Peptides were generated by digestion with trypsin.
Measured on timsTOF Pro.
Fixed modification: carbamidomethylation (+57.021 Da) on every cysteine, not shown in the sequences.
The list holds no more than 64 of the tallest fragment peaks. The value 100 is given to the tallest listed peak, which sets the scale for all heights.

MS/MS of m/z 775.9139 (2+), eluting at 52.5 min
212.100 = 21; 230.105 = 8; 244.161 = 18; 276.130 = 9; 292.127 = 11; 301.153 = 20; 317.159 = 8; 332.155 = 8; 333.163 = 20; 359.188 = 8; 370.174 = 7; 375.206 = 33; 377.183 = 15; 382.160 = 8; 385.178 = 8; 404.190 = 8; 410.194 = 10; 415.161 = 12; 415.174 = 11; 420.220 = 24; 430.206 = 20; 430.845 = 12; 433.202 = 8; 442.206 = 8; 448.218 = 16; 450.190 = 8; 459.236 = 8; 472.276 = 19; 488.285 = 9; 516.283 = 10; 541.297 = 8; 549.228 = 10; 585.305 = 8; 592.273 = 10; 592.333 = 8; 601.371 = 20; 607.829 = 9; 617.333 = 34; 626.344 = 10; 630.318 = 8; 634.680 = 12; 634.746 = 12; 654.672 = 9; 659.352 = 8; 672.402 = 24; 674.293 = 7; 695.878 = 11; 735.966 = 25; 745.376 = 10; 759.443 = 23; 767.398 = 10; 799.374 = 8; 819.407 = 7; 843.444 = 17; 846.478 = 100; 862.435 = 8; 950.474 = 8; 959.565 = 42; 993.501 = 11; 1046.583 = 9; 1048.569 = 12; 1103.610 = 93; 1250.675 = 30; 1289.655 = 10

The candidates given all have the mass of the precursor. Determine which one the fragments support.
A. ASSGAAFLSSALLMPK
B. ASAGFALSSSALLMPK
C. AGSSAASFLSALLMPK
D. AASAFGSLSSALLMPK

Candidate D.

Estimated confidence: confident
Fragment assignments: 212.100 (b3-H2O) | 244.161 (y2) | 292.127 (internal FGS) | 301.153 (b4) | 375.206 (y3) | 377.183 (internal ASAF) | 430.206 (b5-H2O) | 448.218 (b5) | 488.285 (y4) | 592.273 (b7) | 601.371 (y5) | 617.333 (y12-NH3++) | 672.402 (y6) | 695.878 (y14-H2O++) | 759.443 (y7) | 767.398 (parent-NH3++) | 846.478 (y8) | 950.474 (b11) | 959.565 (y9) | 1046.583 (y10) | 1103.610 (y11) | 1250.675 (y12) | 1289.655 (b14-H2O)